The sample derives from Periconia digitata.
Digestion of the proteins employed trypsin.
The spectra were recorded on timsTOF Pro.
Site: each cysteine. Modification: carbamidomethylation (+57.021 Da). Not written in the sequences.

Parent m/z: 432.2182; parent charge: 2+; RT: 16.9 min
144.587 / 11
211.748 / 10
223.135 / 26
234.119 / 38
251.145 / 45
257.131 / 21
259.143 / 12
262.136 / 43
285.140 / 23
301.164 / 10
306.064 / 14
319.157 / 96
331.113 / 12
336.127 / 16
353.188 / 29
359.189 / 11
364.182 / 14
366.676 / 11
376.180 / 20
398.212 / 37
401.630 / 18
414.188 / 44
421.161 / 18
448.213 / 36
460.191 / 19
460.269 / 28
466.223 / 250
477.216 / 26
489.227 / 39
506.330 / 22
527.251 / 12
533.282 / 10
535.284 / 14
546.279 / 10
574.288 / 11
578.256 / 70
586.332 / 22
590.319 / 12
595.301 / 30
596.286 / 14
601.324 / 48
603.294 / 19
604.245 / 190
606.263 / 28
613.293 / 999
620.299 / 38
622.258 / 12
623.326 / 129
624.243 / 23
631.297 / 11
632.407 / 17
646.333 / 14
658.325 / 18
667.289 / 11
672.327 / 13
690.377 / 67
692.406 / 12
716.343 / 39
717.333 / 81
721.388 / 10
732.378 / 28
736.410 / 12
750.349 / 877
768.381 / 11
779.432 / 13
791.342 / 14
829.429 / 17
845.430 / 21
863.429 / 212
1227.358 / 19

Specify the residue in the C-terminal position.
Lysine, written K.

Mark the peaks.
y2 262.14 | y3 319.16 | y4 466.22 | y5 613.29 | y6 750.35 | b2 251.15 | b3 398.21 | b6 717.33 | y4-H2O 448.21 | y6-H2O++ 366.68 | parent 863.43

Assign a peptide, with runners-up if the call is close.
- IHFFGDK (99%)

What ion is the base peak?
m/z 613.293 is assigned as y5, that is, the last 5 residues (FFGDK), charge 1+.

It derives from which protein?
Phosphomannomutase (PDIGIT_LOCUS14686, A0A9W4UU44), residues 225 to 231.

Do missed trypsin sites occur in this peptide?
It has none.

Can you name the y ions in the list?
y2, y3, y4, y5 and y6.